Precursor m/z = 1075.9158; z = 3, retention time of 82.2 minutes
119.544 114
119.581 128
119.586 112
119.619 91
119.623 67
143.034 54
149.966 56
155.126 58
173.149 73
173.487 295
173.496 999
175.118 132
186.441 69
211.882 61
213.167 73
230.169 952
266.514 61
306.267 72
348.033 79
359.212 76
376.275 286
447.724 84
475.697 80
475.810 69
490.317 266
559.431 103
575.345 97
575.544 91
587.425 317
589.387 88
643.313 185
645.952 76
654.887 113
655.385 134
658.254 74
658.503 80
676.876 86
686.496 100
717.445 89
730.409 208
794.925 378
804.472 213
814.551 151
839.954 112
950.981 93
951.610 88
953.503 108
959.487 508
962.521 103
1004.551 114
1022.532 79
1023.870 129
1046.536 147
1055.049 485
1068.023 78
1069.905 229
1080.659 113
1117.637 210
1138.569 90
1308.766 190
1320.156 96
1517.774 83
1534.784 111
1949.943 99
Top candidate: [+229.1629]-K[+229.1629]VQHELDEAEERADIAESQVNK[+229.1629], probability 99%
Monoisotopic mass: 3224.7246 Da
Precursor error: +0.3 ppm
Share of listed intensity explained: 57%
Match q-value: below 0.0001
Order not fixed by the main ion series: L6-D7, E8-E10, R12-D14, A16-E17
Explained peaks: 230.169 -> cleaved tag, 959.487 -> y15++, 1055.049 -> b14++, 794.925 -> y12++, 587.425 -> b1, 376.275 -> y1, 490.317 -> y2, 1069.905 -> parent-H2O+++, 804.472 -> y5, 1117.637 -> y8, 730.409 -> y11++, 1308.766 -> b7, 814.551 -> b3, 1046.536 -> b14-NH3++, 655.385 -> b7++ isotope, 1004.551 -> y7, 654.887 -> b7++, 1080.659 -> b5, 953.503 -> b12-NH3++, 559.431 -> a1, 686.496 -> b2, 1320.156 -> y21++, 950.981 -> y15-NH3++, 717.445 -> y4, 589.387 -> y3, 951.610 -> b4, 658.503 -> a2

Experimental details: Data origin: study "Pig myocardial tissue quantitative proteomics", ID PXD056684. Biological source: Sus scrofa domesticus. Experimental condition: strain: Large White; material: myocardial tissue. Proteins were proteolysed with trypsin. Instrument: Orbitrap Fusion; fragmentation: HCD.